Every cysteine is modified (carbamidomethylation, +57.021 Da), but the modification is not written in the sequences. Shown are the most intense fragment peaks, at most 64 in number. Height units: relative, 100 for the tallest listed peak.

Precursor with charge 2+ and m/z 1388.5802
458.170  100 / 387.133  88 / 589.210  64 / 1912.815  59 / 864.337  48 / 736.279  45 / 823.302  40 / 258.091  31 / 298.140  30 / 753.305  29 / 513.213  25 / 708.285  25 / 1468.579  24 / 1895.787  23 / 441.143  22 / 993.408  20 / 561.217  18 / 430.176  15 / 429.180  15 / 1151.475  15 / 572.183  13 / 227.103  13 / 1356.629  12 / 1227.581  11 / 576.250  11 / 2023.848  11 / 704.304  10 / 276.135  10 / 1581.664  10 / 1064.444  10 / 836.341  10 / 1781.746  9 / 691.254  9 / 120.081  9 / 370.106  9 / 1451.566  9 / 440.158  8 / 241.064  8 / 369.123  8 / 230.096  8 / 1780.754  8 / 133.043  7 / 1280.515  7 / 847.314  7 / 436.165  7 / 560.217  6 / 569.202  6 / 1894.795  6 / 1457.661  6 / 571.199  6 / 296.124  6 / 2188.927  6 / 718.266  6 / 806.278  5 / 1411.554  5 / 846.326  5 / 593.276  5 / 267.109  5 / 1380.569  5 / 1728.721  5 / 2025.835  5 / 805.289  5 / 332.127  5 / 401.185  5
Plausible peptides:
1) CPEAMFQPSFLGMESAGIHETCYN | 0.99
Mods: only the fixed ones; Mass error: +0.8 ppm; Explained intensity: 81%; Backbone bonds with an ion: 16 of 23; Precursor neutral mass: 2775.146 Da; Termini: one end was not made by the enzyme; Order not shown by the fragments: C1-P2, P8-S9, G17-I18, H19-C22, Y23-N24
Marked peaks: b4 (458.17), b3 (387.13), b5 (589.21), y17 (1912.82), b7 (864.34), b6 (736.28), y6 (823.30), b2 (258.09), internal PEA (298.14), a6 (708.29), y13 (1468.58), y17-17 (1895.79), y8 (993.41), a5 (561.22), a4 (430.18), internal PEAM (429.18), y10 (1151.48), internal PE (227.10), internal PEAMF (576.25), y18-17 (2023.85), internal PEAMFQ (704.30), internal FQ (276.14), y14 (1581.66), y9 (1064.44), a7 (836.34), immonium F (120.08), y13-17 (1451.57), b4-18 (440.16), b3-18 (369.12), a2 (230.10), a1 (133.04), y11 (1280.52), b7-17 (847.31), y17-18 (1894.80), b5-18 (571.20), y2 (296.12), b6-18 (718.27), y6-17 (806.28), y12 (1411.55), b7-18 (846.33), internal HE (267.11), y15 (1728.72), y6-18 (805.29), internal EAM (332.13)

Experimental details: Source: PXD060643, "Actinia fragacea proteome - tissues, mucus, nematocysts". Organism(s): Actinia fragacea. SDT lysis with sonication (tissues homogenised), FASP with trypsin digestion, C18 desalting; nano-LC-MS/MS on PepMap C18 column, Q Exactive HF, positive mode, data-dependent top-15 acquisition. Sample conditions: extract: SDT buffer protein extract, trypsin digest. Proteolysis: trypsin. Mass spectrometer Q Exactive HF, fragmentation HCD.